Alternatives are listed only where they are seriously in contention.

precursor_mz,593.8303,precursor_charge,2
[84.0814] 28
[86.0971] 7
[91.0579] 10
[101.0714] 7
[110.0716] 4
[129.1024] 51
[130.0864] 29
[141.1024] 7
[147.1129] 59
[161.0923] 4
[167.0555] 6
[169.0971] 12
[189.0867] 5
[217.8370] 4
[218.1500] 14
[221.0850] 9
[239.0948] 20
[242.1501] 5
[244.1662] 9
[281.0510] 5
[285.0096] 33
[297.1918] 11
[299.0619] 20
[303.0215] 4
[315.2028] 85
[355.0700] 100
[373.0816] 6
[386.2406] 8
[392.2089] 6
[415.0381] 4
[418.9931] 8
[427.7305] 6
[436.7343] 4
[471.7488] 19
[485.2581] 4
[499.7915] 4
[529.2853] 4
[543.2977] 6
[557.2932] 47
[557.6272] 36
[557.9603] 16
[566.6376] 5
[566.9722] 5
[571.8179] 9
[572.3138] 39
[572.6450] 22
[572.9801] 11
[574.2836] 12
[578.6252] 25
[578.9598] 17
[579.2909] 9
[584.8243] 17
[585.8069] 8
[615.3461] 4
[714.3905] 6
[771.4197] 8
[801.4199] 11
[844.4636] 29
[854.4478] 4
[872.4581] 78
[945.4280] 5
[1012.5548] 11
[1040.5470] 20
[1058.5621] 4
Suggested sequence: TSQVRAASAPAK, 0.99
PTMs: none
Calculated mass: 1185.6466 Da
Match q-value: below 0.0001
Stretches of unproven order: T1-S2, Q3-R5
What each peak is: Imm-K-NH3 (84.0814), Imm-Q (101.0714), y1-H2O (129.1024), y1-NH3 (130.0864), y1 (147.1129), a2 (161.0923), b2 (189.0867), y2 (218.1500), y3-H2O (297.1918), y3 (315.2028), y4 (386.2406), b8-H2O^2 (392.2089), b9-H2O^2 (427.7305), b9^2 (436.7343), b10^2 (485.2581), y10^2 (499.7915), b5 (572.3138), p-H2O^2 (584.8243), y7 (615.3461), b7 (714.3905), b8 (801.4199), a9 (844.4636), b9-H2O (854.4478), b9 (872.4581), a11 (1012.5548), b11 (1040.5470)

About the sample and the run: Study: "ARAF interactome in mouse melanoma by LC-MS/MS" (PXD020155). Origin (species): Mus musculus. Sample details: strain: NRAS-mutated mouse melanoma cells; material: cultured melanoma cells; medium: HAM F-12 with 10% fetal bovine serum; extract: anti-ARAF immunoprecipitation, on-bead tryptic digest. The enzyme used for digestion was trypsin. Instrument used: Q Exactive HF-X. Fragmentation used: HCD.